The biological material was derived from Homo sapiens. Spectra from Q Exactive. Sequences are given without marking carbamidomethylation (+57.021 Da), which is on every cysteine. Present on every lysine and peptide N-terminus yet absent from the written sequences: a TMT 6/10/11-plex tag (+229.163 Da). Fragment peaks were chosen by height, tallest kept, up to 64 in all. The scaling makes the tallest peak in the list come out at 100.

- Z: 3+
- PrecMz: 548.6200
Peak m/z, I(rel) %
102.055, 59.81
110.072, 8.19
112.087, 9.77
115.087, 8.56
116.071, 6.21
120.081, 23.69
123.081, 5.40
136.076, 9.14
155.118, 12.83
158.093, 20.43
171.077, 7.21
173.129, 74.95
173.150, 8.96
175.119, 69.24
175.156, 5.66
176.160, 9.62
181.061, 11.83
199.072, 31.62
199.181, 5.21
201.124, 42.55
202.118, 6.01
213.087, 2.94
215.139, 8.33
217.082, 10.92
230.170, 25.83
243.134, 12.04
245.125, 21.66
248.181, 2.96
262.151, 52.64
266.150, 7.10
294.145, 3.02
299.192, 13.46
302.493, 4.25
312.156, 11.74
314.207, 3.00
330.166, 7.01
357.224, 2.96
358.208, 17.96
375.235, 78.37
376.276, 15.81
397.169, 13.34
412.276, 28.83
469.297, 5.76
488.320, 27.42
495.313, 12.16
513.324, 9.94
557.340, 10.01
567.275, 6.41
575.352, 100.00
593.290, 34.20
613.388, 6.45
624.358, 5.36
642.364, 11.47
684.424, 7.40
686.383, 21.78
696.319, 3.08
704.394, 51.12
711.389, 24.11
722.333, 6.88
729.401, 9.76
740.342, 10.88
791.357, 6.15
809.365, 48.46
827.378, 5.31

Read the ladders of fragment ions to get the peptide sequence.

The neutral mass is 1642.838 Da for the 3+ precursor at m/z 548.6200.

In the y series, reading runs from the C-terminus and begins at water plus a proton (19.018):
y1 175.119: +156.101 = R
y2 262.151: +87.032 = S
y3 375.235: +113.084 = L/I
y4 488.320: +113.085 = L/I
y5 575.352: +87.032 = S
y6 704.394: +129.042 = E
Delta (MH+ - last y): 939.45 = residues left unassigned

Starting from a proton (1.007), the b series reads from the N-terminus:
b1 397.169: +396.162 = S(+79.97) with the terminal +229.16
b 740.342: +343.173 = residues left unassigned
b 827.378: +87.036 = S

Across the two ladders, b 827.378 to the complement of y 704.394: 113.08 = L/I

Combined: S[Phospho]<gap 343.173>SLESLLSR. These steps give only the mass of each gap. I and L are not distinguished.

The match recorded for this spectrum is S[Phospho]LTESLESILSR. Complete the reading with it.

343.173 = LTE (calculated 343.174)
The whole peptide comes to 1642.838 Da, against 1642.838 measured.

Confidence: high, 99%
Peaks accounted for:
102.055  Imm-E
112.087  Imm-R-NH3
158.093  y1-NH3
173.129  internal SL-CO
175.119  y1
199.072  internal ES-H2O
201.124  internal SL
215.139  internal LT
217.082  internal ES
230.170  cleaved tag
243.134  internal LE
245.125  y2-NH3
262.151  y2
312.156  internal ESL-H2O
314.207  internal SIL
330.166  internal ESL
357.224  y3-H2O
358.208  y3-NH3
375.235  y3
397.169  b1
412.276  b2-H3PO4
488.320  y4
513.324  b3-H3PO4
557.340  y5-H2O
575.352  y5
593.290  b3-H2O
642.364  b4-H3PO4
686.383  y6-H2O
704.394  y6
722.333  b4-H2O
729.401  b5-H3PO4
740.342  b4
809.365  b5-H2O
827.378  b5